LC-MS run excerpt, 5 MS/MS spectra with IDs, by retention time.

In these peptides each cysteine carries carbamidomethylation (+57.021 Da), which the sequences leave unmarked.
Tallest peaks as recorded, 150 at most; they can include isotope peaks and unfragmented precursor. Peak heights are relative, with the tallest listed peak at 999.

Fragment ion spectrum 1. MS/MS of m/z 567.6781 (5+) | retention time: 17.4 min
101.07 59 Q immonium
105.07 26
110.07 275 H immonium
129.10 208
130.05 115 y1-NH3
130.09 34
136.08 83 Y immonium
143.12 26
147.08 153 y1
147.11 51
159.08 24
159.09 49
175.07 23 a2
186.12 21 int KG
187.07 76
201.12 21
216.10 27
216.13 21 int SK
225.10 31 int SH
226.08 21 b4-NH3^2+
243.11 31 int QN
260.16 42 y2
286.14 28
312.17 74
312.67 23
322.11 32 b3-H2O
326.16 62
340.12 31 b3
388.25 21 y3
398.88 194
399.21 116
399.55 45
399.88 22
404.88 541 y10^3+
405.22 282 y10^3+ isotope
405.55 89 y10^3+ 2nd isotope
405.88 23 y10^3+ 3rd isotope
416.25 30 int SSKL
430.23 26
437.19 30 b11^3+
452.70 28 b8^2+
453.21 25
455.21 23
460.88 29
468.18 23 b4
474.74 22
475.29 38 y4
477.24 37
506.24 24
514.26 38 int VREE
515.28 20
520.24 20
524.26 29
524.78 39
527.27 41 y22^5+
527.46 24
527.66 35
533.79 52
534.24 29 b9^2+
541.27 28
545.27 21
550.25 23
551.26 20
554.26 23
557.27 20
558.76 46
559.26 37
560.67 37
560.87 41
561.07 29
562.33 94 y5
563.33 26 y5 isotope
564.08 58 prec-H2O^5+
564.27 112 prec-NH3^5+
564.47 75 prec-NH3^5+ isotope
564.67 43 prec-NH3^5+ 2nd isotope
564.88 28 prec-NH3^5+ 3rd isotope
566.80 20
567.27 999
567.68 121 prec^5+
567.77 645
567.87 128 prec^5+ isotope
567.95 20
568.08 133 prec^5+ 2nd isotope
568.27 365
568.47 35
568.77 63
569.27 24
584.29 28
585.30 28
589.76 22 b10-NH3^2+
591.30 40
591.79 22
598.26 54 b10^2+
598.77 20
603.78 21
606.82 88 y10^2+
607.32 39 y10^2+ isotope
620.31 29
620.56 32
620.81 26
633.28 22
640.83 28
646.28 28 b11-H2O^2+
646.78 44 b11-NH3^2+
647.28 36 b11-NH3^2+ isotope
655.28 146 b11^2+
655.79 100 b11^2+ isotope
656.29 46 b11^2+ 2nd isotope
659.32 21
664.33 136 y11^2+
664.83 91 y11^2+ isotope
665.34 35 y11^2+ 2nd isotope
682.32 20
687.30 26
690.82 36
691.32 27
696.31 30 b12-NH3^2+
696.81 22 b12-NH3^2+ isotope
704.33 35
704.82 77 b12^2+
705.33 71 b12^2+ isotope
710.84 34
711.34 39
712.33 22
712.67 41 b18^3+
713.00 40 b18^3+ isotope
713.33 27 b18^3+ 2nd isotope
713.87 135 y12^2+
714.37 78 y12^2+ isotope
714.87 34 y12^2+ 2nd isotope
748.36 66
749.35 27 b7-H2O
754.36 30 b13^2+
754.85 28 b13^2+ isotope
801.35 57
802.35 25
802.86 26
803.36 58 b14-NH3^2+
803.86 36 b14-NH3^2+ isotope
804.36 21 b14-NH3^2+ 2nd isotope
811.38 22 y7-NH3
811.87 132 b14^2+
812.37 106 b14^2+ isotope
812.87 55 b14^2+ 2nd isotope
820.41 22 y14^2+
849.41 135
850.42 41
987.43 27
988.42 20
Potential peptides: {"N(+0.98)SHQNKGHYQNVVDVREEHSSKLQ": 0.98}
Theoretical neutral mass: 2833.3492 Da
Explained intensity: 50%
From protein: Semenogelin-2 (SEMG2, Q02383)
Protein positions: 212-235

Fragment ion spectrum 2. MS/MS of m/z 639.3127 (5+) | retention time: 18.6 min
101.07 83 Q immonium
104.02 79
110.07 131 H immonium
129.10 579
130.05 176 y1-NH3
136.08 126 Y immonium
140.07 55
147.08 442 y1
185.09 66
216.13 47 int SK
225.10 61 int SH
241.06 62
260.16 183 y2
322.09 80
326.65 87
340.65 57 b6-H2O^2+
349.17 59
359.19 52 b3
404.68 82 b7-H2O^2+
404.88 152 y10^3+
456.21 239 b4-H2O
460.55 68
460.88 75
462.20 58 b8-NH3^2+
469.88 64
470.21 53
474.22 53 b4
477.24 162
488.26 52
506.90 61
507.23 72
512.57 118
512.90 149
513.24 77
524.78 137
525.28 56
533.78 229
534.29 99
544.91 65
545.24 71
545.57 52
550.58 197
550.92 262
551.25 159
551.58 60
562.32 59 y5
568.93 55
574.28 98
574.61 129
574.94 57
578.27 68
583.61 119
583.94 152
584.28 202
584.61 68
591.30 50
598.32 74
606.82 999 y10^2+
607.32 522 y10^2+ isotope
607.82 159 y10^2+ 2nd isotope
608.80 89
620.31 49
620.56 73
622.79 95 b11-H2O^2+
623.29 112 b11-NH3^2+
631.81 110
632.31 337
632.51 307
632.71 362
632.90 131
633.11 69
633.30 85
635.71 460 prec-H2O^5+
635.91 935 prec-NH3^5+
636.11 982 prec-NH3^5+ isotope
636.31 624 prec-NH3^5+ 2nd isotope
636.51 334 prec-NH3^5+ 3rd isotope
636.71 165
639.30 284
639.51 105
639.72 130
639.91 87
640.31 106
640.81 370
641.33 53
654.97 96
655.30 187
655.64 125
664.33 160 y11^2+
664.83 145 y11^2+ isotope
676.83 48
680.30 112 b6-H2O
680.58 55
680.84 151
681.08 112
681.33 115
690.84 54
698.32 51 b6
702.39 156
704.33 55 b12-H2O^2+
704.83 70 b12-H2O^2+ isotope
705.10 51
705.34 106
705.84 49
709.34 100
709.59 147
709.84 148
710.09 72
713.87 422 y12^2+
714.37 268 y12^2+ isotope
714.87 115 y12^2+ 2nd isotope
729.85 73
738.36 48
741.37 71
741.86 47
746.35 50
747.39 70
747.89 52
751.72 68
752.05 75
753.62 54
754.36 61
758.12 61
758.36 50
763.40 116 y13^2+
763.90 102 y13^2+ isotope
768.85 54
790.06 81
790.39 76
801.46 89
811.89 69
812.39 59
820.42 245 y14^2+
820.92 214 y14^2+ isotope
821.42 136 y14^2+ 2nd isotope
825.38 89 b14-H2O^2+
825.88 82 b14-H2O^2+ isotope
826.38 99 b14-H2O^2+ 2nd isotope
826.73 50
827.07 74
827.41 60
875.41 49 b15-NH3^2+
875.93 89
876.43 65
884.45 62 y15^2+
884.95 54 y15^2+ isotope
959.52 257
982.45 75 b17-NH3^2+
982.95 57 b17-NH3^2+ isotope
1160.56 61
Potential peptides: {"ETKN(+0.98)SHQNKGHYQNVVDVREEHSSKLQ": 0.90, "ETKNSHQN(+0.98)KGHYQNVVDVREEHSSKLQ": 0.10}
Positional isomers that this scan does not fully resolve.
Theoretical neutral mass: 3191.5344 Da
Explained intensity: 48%
From protein: Semenogelin-2 (SEMG2, Q02383)
Protein positions: 209-235

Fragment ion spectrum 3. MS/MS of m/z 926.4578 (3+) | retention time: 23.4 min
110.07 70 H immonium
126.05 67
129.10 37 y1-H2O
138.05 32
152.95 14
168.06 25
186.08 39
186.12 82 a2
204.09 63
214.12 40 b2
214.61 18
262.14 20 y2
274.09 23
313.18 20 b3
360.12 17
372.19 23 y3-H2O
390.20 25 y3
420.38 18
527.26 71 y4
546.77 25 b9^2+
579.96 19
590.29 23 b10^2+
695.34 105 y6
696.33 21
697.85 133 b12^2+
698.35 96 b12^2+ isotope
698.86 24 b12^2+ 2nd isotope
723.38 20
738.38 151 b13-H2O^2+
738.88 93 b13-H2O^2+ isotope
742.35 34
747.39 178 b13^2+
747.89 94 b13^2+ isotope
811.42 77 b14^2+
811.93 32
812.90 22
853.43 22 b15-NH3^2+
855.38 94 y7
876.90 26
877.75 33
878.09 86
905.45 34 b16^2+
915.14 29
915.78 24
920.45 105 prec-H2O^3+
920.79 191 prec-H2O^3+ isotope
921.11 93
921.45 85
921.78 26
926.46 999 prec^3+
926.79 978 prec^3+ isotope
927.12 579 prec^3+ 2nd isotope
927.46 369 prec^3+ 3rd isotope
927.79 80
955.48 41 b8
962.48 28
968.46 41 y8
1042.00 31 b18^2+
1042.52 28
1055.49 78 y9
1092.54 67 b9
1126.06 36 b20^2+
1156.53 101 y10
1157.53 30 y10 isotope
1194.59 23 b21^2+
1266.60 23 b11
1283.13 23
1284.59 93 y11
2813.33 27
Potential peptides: {"NVVEVREEHSSKVQTSLCPAHQDK": 0.99}
Theoretical neutral mass: 2776.3562 Da
Explained intensity: 83%
From protein: Semenogelin-1 (SEMG1, P04279)
Protein positions: 222-245

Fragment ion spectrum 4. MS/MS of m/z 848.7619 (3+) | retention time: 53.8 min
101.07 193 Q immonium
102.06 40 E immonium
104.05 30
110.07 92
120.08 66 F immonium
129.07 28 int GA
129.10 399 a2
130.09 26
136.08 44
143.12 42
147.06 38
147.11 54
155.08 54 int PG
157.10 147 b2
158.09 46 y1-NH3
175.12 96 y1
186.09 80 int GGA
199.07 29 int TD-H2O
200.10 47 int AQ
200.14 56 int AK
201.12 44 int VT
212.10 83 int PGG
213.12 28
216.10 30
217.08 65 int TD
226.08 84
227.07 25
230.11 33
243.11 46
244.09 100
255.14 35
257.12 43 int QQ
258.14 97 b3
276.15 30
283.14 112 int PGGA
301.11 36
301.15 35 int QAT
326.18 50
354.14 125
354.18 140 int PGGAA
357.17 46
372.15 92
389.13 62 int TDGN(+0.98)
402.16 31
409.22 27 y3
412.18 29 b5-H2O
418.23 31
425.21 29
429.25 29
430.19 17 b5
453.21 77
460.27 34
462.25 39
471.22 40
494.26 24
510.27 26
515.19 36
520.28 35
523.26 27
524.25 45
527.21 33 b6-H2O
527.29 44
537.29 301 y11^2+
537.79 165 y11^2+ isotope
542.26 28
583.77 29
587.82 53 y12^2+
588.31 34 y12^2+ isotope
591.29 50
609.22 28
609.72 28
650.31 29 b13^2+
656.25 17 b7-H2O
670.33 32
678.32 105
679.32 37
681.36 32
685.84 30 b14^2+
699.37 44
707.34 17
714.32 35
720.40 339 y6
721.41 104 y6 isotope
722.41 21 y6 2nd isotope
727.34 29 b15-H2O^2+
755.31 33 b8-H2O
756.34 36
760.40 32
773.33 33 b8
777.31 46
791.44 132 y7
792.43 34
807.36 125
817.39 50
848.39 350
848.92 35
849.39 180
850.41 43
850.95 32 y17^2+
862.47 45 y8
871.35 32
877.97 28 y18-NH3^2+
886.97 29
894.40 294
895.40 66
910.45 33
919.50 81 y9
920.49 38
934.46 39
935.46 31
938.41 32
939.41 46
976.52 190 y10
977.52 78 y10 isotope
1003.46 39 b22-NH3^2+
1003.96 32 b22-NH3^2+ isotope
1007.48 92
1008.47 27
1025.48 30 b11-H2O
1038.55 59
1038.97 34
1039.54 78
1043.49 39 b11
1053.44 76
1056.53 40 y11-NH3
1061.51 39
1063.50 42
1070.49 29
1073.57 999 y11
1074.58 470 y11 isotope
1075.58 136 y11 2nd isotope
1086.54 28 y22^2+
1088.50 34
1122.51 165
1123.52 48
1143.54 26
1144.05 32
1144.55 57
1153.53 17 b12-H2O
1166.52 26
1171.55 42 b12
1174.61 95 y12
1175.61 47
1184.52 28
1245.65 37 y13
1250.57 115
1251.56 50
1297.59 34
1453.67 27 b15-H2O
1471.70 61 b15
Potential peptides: {"GVTDGN(+0.98)EVAKAQQATPGGAAPTIFSR": 0.99}
Theoretical neutral mass: 2543.2616 Da
Explained intensity: 55%
From protein: Adenosine 5'-monophosphoramidase HINT2 (HINT2, Q9BX68)
Protein positions: 33-58

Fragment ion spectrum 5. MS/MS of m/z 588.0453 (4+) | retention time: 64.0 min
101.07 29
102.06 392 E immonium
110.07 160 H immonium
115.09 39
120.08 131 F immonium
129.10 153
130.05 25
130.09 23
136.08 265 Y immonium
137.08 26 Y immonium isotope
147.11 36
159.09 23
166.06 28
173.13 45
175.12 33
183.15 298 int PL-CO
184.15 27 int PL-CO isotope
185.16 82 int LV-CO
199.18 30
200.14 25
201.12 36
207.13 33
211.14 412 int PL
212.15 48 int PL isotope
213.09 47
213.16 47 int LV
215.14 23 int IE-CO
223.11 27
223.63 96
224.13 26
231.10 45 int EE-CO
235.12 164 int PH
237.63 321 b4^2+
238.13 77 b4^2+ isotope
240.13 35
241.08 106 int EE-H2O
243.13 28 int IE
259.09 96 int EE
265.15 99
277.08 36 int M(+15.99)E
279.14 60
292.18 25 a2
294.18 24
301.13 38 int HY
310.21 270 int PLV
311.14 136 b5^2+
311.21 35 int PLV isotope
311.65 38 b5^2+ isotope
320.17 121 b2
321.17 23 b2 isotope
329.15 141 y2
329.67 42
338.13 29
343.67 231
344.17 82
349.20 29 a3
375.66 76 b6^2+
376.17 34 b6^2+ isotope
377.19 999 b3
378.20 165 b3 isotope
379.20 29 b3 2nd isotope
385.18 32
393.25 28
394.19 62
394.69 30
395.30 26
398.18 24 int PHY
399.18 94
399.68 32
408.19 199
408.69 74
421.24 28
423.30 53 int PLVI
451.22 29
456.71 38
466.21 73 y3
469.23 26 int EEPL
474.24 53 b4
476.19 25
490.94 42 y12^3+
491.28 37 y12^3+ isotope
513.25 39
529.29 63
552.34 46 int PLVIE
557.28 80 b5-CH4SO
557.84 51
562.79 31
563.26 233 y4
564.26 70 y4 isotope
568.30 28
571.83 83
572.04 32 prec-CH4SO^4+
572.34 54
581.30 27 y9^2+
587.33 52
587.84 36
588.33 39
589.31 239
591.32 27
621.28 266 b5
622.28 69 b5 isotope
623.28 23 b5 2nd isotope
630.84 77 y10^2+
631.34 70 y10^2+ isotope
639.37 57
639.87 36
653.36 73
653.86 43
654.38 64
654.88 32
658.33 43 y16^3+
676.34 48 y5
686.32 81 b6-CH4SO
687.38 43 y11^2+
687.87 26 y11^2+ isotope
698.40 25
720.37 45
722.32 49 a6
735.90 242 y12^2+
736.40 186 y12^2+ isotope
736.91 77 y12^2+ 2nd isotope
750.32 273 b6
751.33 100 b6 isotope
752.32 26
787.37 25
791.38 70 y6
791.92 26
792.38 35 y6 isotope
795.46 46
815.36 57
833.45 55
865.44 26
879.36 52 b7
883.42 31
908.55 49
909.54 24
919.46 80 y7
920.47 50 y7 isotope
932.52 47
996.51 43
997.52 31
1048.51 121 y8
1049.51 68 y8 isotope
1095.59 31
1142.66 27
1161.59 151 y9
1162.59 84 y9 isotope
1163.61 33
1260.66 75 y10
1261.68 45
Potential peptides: {"RYGPM(+15.99)EEPLVIEKDLPHYF": 0.99}
Theoretical neutral mass: 2348.1511 Da
Explained intensity: 68%
From protein: Phospholipid hydroperoxide glutathione peroxidase GPX4 (GPX4, P36969)
Protein positions: 179-197

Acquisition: The sample was sourced from Homo sapiens. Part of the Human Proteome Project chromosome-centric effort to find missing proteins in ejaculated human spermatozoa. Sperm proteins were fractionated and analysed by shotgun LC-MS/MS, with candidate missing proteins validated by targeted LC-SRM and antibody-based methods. Conditions of this sample: material: ejaculated spermatozoa. Fragmented by HCD.